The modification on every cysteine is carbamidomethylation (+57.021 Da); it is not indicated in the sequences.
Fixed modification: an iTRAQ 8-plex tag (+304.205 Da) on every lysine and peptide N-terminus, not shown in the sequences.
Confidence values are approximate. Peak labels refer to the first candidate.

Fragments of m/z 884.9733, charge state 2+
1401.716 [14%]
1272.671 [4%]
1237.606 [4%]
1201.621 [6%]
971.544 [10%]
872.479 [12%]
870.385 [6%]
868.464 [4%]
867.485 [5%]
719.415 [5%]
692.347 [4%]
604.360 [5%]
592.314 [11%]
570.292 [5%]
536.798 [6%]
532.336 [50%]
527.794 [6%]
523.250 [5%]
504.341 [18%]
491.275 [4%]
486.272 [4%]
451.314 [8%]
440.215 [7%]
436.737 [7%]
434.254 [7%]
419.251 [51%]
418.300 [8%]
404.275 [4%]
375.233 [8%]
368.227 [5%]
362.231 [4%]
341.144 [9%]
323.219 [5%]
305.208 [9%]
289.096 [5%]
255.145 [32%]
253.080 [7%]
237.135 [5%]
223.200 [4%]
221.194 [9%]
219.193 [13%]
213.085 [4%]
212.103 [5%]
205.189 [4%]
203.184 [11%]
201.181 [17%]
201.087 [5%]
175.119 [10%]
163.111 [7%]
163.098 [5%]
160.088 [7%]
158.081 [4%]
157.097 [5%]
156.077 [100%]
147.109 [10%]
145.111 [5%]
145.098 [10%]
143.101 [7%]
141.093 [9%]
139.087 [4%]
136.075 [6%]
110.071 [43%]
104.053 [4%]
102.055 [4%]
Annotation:
  156.077 y1
  419.251 b1
  532.336 b2
  110.071 Imm-H
  255.145 y2
  504.341 a2
  1401.716 b10
  872.479 b5
  971.544 b6
  341.144 internal-PNE
  440.215 internal-PNEV
  1201.621 b8
  201.087 internal-EA
  237.135 y2-H2O
  212.103 internal-PN
  368.227 y3
  1237.606 y11
  1272.671 b9
  102.055 Imm-E
Interpretation: NIPNEVTEAEIVH (99%)
Molecular formula: C70[13C]7H125N20[15N]O26
Error: +0.6 ppm
Share of listed intensity explained: 57%
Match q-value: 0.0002
Protein match: RRM domain-containing protein (C7M84_016727, A0A3R7PAJ9)
Position in protein: 35-47
Species: Penaeus vannamei
Measured neutral mass: 1767.932 Da
Cleavage: one end was not made by the enzyme

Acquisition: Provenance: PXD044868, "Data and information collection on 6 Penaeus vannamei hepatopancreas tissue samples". Sample: Penaeus vannamei. Sample details: material: hepatopancreas; treatment: white spot syndrome virus infection; time: 12 h post infection. Protein cleavage by trypsin. MS instrument: Q Exactive HF.